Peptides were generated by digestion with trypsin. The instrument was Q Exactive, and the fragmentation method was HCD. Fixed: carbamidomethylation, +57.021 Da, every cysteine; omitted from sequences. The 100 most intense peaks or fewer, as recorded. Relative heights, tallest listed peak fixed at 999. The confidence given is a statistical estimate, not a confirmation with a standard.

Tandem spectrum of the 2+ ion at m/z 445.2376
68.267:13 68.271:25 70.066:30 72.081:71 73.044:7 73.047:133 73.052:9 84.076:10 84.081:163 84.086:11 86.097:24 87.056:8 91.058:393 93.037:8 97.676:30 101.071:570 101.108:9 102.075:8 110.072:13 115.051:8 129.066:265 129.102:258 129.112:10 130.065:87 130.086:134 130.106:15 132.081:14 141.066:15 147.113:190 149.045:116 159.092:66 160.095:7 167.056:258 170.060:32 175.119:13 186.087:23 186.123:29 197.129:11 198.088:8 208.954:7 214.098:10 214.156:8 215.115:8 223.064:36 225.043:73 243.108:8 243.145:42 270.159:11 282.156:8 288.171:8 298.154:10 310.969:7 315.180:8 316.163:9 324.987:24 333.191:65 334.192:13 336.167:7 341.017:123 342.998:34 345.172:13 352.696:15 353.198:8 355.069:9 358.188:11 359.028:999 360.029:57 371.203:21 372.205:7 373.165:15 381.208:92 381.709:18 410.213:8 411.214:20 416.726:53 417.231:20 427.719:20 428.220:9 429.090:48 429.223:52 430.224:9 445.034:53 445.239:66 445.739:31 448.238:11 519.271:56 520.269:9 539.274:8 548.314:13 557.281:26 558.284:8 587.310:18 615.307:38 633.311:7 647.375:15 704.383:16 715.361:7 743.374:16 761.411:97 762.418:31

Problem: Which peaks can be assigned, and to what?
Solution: 147.113 is y1 +K, 333.191 is y2 +W, 519.271 is y3 +W, 647.375 is y4 +K, 704.383 is y5 +G, 352.696 is y5^2, 761.411 is y6 +G, 381.208 is y6^2, 416.726 is y7^2 +A, 129.066 is b2 +GA, 186.087 is b3 +G, 243.108 is b4 +G, 371.203 is b5 +K, 557.281 is b6 +W, 129.102 is y1-H2O, 130.086 is y1-NH3, 315.180 is y2-H2O, 316.163 is y2-NH3, 539.274 is b6-H2O, 101.071 is a2, 215.115 is a4, 445.239 is parent^2, 243.145 is GGK internal, 372.205 is GKW internal, 429.223 is GGKW internal, 558.284 is GKWW internal, 84.081 is immonium K-NH3, 101.108 is immonium K, 159.092 is immonium W, 102.075 is a2 M+1, 160.095 is immonium W M+1, 334.192 is y2 M+1, 353.198 is y5^2 M+1, 381.709 is y6^2 M+1, 417.231 is y7^2 M+1, 430.224 is GGKW internal M+1, 445.739 is parent^2 M+1, 520.269 is y3 M+1, 762.418 is y6 M+1

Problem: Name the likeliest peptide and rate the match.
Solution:
1. GAGGKWWK (99%)

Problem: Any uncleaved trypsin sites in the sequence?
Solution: The number of missed sites is 1: after K5.

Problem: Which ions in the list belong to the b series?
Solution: b2, b3, b4, b5 and b6.

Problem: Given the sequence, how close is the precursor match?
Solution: The m/z should be 445.2376 in theory, so the error is 0.0 ppm.

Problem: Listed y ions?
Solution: y1, y2, y3, y4, y5, y6 and y7.